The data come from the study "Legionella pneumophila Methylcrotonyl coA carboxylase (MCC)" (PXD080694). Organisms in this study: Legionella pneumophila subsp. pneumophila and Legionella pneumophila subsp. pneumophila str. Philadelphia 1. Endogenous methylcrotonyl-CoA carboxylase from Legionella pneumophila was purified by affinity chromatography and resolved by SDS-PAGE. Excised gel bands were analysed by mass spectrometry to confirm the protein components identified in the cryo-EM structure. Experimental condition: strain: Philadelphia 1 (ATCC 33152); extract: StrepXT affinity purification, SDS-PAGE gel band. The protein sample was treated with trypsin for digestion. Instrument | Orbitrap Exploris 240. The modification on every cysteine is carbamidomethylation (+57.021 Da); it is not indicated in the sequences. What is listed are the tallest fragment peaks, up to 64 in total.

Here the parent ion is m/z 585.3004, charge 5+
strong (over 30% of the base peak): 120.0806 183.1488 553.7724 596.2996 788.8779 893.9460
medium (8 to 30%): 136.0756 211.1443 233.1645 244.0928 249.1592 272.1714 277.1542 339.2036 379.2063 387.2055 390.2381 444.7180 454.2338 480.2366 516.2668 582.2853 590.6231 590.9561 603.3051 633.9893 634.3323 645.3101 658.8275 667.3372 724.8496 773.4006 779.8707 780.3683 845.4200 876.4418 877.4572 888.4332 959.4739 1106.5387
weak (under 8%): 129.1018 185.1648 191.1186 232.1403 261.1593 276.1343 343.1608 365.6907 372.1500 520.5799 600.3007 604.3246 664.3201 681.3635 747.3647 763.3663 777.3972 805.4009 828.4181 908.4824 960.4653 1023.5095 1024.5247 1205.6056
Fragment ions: imm F = 120.0806; imm Y = 136.0756; int. LP-CO = 183.1488; int. LP = 211.1443; y2 = 232.1403; int. FL-CO = 233.1645; int. QD = 244.0928; a2 = 249.1592; int. FL = 261.1593; int. GAF = 276.1343; b2 = 277.1542; int. PLQ = 339.2036; int. DQV = 343.1608; int. QDQ = 372.1500; y3 = 379.2063; y6++ = 387.2055; b3 = 390.2381; y7++ = 444.7180; y8++ = 480.2366; y4 = 516.2668; y9++ = 553.7724; int. PLQDQ = 582.2853; y15+++ = 596.2996; y10++ = 603.3051; y16+++ = 633.9893; y5 = 645.3101; y11-NH3++ = 658.8275; y11++ = 667.3372; y12++ = 724.8496; y6 = 773.4006; y13-H2O++ = 779.8707; y13-NH3++ = 780.3683; y13++ = 788.8779; b8 = 805.4009; y14++ = 845.4200; b9 = 876.4418; y7 = 888.4332; y15++ = 893.9460; y8 = 959.4739; b10 = 1023.5095; y9 = 1106.5387; y10 = 1205.6056
Peptide call: IYLVDSGGAFLPLQDQVFADKEHFGR (near certain, 99%)
PTMs: none; Formula: C135H200N34O39; Theoretical neutral mass: 2921.4712 Da; Error: -1.9 ppm; Intensity explained: 83%; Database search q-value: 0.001; Protein: Propionyl CoA carboxylase beta subunit (lpg1827, Q5ZUH1); Residues: 140-165; Observed mass: 2921.466 Da; Order taken from the database: I1-Y2, V4-G8, G25-R26